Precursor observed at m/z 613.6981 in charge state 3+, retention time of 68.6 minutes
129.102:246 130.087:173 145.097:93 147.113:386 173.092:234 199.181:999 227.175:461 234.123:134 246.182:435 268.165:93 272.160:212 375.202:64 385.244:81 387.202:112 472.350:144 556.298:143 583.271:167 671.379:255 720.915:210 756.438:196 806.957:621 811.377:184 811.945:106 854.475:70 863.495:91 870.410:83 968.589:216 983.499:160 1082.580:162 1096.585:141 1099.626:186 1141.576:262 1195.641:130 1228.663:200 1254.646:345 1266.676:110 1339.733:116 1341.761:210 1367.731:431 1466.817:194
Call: ILTAVLEMPRQDLIVK 0.99
Mass error: +1.4 ppm
Intensity explained: 70%
Backbone bonds with an ion: 11 of 15
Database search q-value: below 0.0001
Source protein: Hemerythrin-like domain-containing protein (SMACR_12124, A0A8S8ZZ56)
Protein positions: 158-173
Neutral mass: 1838.072 Da
Order not shown by the fragments: P9-D12
Explained peaks:
147.113 → y1
246.182 → y2
472.350 → y4
968.589 → y8
1099.626 → y9
1228.663 → y10
1341.761 → y11
671.379 → y11++
720.915 → y12++
756.438 → y13++
806.957 → y14++
863.495 → y15++
227.175 → b2
1367.731 → b12
129.102 → y1-H2O
130.087 → y1-NH3
199.181 → a2
1339.733 → a12
145.097 → int. TA-CO
173.092 → int. TA
272.160 → int. TAV
385.244 → int. LTAV

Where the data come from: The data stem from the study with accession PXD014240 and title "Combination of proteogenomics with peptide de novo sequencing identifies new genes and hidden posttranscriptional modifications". Sample origin: Sordaria macrospora. Sample details: strain: R19027 (wild type); genotype: wild type; genome: PRJNA391581; material: mycelium; time: 7 days; medium: BMM liquid medium; method: trypsin digestion, pH 8. Cleaved with trypsin.